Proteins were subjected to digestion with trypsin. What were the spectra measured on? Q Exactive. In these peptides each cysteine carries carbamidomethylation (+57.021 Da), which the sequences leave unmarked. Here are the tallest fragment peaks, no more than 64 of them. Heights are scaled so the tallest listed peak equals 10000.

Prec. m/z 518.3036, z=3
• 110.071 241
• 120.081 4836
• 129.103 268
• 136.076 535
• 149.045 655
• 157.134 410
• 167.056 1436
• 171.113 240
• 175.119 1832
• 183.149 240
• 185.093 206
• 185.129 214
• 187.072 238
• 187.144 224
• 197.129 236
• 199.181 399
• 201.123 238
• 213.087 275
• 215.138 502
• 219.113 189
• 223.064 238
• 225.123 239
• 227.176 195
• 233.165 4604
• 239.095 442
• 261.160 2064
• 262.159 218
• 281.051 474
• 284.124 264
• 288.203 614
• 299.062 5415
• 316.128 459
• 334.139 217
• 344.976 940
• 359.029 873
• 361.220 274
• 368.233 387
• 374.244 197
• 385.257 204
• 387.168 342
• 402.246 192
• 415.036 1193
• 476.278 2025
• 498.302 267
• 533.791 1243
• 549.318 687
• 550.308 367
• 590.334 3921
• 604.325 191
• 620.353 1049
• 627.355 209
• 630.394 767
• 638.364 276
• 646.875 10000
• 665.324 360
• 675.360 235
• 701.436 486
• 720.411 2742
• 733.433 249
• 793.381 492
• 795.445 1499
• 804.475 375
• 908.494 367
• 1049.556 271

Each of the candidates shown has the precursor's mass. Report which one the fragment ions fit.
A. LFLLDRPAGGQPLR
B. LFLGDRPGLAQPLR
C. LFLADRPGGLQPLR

LFLLDRPAGGQPLR, choice A. Matched b and y ions stand at 12 for A, 8 for B and 8 for C.

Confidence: 99%
Annotated peaks:
* 120.081 = Imm-F
* 175.119 = y1
* 199.181 = LL-28 internal
* 227.176 = LL internal
* 233.165 = a2
* 261.160 = b2
* 288.203 = y2
* 368.233 = y3-17
* 374.244 = b3
* 385.257 = y3
* 476.278 = y9^2+
* 498.302 = LLDR internal
* 533.791 = y10^2+
* 590.334 = y11^2+
* 627.355 = y6
* 638.364 = y12-17^2+
* 646.875 = y12^2+
* 720.411 = y13^2+
* 795.445 = y8
* 1049.556 = y10-17
Probably co-isolated: ETALAFVAGR (2+, m/z 517.79): y4 402.246, y5 549.318, y6 620.353, y7 733.433, y8 804.475